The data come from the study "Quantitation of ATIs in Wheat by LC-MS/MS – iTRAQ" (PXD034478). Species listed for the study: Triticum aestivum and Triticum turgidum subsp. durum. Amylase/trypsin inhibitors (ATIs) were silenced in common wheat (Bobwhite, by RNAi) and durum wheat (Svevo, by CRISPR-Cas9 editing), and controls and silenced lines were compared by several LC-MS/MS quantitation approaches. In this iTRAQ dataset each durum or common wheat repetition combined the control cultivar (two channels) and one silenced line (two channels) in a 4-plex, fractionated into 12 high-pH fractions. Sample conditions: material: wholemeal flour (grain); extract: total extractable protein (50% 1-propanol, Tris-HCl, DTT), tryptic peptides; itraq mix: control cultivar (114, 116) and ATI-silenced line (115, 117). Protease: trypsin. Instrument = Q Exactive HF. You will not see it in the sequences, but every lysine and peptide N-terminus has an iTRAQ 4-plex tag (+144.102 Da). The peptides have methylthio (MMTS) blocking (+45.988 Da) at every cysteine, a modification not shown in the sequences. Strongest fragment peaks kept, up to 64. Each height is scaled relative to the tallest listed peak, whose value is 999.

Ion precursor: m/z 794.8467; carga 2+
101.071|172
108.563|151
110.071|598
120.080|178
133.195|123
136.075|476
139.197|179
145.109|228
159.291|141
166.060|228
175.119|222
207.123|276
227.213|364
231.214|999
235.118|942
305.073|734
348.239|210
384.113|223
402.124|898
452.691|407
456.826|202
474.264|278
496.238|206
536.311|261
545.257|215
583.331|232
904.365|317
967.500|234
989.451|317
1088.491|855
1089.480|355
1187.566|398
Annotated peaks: 305.07 y2 +HC, 402.12 y3 +P, 474.26 b3 +DTL, 904.37 b7, 452.69 b7²⁺, 1088.49 b9 +LA, 1187.57 b10 +V, 384.11 y3-H2O, 110.07 immonium H, 145.11 cleaved tag
Sequence: DTLHSCGLAVPHC [high, 90%]
Modifications: only the fixed ones | Molecular formula: C62[13C]3H105N18[15N]O19S4 | Calculated monoisotopic mass: 1587.6788 Da | Error: +0.0 ppm | Bond coverage: 5 of 12 | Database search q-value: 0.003 | Taxon: Triticum turgidum | Order not fixed by the main ion series: D1-L3, H4-G7, L8-A9, H12-C13